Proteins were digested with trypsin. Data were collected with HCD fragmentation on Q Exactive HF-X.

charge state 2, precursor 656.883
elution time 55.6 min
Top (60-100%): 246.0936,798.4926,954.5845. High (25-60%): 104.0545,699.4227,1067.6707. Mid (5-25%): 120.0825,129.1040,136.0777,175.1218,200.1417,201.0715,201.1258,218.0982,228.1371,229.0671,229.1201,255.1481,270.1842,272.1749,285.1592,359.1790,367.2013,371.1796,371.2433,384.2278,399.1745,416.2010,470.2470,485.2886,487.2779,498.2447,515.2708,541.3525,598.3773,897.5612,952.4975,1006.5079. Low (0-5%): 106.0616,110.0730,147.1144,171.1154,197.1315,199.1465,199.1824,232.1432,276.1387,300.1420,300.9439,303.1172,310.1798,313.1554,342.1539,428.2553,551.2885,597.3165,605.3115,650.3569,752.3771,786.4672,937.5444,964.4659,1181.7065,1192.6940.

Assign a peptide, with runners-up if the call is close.
1. MNLGVVTLNVPR (99%)

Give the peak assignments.
104.0545 imm. M
171.1154 internal-LG
175.1218 y1
197.1315 internal-VP
199.1465 internal-VV
200.1417 internal-NL-28
201.1258 internal-VT
218.0982 a2
228.1371 internal-NL
229.0671 b2-17
246.0936 b2
255.1481 y2-17
270.1842 internal-LGV
272.1749 y2
285.1592 internal-NLG
342.1539 b3-17
359.1790 b3
371.2433 y3
384.2278 internal-NLGV
399.1745 b4-17
416.2010 b4
428.2553 internal-VTLN
485.2886 y4
487.2779 a5
498.2447 b5-17
515.2708 b5
597.3165 b6-17
598.3773 y5
699.4227 y6
798.4926 y7
897.5612 y8
954.5845 y9
1067.6707 y10
1181.7065 y11

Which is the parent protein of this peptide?
Anaerobic ribonucleoside-triphosphate reductase (nrdD, A0ABS7V311, Leuconostoc gelidum), residues 401 to 412 (other genes whose proteins hold it: 2).

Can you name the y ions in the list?
y1, y2, y3, y4, y5, y6, y7, y8, y9, y10 and y11.

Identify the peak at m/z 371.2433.
Ion: y3. m/z: 371.2433. Corresponds to the last 3 residues (VPR), charge 1+.